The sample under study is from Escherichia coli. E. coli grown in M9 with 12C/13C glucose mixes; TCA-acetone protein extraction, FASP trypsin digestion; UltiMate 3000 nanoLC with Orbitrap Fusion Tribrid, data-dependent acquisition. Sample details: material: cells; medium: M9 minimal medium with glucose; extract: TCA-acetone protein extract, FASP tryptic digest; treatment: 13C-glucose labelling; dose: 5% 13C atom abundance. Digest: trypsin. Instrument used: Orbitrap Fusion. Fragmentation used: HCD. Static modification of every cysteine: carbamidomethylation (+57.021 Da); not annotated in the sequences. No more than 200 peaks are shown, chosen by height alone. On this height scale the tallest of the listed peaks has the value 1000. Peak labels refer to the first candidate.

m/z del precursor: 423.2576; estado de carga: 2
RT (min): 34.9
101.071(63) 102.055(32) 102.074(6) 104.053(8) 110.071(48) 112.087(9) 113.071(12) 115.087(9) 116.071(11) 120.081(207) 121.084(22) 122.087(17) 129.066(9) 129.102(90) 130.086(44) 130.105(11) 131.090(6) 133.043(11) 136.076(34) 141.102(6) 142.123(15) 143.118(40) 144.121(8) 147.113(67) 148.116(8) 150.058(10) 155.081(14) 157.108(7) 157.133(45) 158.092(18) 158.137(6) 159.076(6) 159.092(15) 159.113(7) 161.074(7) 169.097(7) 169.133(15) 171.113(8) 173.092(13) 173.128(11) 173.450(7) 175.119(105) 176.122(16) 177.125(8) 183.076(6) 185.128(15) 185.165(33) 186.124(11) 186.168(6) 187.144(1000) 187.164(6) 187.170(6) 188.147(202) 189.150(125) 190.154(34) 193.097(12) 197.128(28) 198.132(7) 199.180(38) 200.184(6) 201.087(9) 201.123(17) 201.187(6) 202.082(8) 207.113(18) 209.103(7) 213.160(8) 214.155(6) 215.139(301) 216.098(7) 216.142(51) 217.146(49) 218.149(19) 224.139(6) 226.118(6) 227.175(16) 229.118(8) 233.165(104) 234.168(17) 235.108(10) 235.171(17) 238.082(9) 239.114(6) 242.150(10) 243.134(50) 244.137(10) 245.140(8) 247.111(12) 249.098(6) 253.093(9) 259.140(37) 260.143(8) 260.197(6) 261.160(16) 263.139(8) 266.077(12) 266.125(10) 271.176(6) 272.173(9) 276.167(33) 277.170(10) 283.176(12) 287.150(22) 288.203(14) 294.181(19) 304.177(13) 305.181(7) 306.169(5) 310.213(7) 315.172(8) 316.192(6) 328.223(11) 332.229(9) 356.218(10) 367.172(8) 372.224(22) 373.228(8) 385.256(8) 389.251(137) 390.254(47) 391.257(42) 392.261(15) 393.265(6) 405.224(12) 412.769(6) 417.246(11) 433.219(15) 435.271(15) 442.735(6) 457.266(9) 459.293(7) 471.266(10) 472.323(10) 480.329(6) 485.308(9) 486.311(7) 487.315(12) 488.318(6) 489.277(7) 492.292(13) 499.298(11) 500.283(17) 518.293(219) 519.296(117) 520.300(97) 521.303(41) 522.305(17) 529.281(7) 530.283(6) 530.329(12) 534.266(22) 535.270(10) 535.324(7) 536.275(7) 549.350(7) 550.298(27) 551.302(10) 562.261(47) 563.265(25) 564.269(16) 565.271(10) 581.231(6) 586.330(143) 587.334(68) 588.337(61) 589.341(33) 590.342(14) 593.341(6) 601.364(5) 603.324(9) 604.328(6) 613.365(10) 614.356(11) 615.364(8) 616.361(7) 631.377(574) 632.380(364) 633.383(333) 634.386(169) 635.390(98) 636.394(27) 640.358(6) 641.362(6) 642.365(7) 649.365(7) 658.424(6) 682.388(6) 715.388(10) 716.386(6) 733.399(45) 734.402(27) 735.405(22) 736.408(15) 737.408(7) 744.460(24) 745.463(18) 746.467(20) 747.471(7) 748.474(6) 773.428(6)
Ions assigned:
  175.119 y1+ +R
  276.167 y2+ +T
  389.251 y3+ +L
  518.293 y4+ +E
  631.377 y5+ +L
  316.192 y5++
  744.460 y6+ +L
  215.139 b2+ +TL
  328.223 b3+ +L
  457.266 b4+ +E
  157.108 y1-H2O+
  158.092 y1-NH3+
  259.140 y2-NH3+
  372.224 y3-NH3+
  500.283 y4-H2O+
  613.365 y5-H2O+
  614.356 y5-NH3+
  197.128 b2-H2O+
  310.213 b3-H2O+
  187.144 a2+
  199.180 int(LL-CO)
  227.175 int(LL)
  243.134 int(LE)
  356.218 int(LLE)
  102.055 immonium E
  112.087 immonium R-NH3
  176.122 y1+ isotope
  188.147 a2+ isotope
  198.132 b2-H2O+ isotope
  200.184 int(LL-CO) isotope
  216.142 b2+ isotope
  244.137 int(LE) isotope
  260.143 y2-NH3+ isotope
  277.170 y2+ isotope
  373.228 y3-NH3+ isotope
  390.254 y3+ isotope
  519.296 y4+ isotope
  615.364 y5-NH3+ isotope
  632.380 y5+ isotope
  745.463 y6+ isotope
Top candidate: TLLELTR, 0.99
Modifications: none
Elemental formula: C37H68N10O12
Calculated mass: 844.5018 Da
Matched intensity: 50%
Bond coverage: 6 of 6
Source protein: Histidinol-phosphate aminotransferase (hisC, Q9S5G6)
Taxon: Escherichia coli
Neutral mass: 844.501 Da
Order taken from the database: none